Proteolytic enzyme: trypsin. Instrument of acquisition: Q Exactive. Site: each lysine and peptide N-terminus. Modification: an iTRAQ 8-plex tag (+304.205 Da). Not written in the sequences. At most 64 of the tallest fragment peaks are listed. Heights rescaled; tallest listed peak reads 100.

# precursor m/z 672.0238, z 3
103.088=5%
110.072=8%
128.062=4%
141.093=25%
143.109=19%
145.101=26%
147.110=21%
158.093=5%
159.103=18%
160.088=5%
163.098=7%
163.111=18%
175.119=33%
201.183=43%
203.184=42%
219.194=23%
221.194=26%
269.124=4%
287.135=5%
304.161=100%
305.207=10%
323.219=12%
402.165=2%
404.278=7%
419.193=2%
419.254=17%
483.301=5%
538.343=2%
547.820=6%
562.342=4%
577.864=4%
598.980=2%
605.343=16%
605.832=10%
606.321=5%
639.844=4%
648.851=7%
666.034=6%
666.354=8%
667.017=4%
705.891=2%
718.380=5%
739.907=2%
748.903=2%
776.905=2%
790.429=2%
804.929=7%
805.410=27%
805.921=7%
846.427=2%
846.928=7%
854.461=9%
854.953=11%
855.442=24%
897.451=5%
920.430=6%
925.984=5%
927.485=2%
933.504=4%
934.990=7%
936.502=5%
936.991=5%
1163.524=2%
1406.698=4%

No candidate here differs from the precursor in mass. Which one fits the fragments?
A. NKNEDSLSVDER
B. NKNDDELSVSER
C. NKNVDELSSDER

Answer A: NKNEDSLSVDER. b and y ions matched: 13 for A, 5 for B and 6 for C.

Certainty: very high
Assignments: {"158.093": "y1-NH3", "175.119": "y1", "287.135": "y2-NH3", "304.161": "y2", "402.165": "y3-NH3", "419.193": "y3", "419.254": "b1", "483.301": "b3++", "547.820": "b4++", "605.343": "b5++", "639.844": "b6-H2O++", "648.851": "b6++", "666.034": "precursor-H2O+++", "666.354": "precursor-NH3+++", "718.380": "y6", "739.907": "b8-H2O++", "748.903": "b8++", "805.410": "y7", "920.430": "y8", "1163.524": "y10"}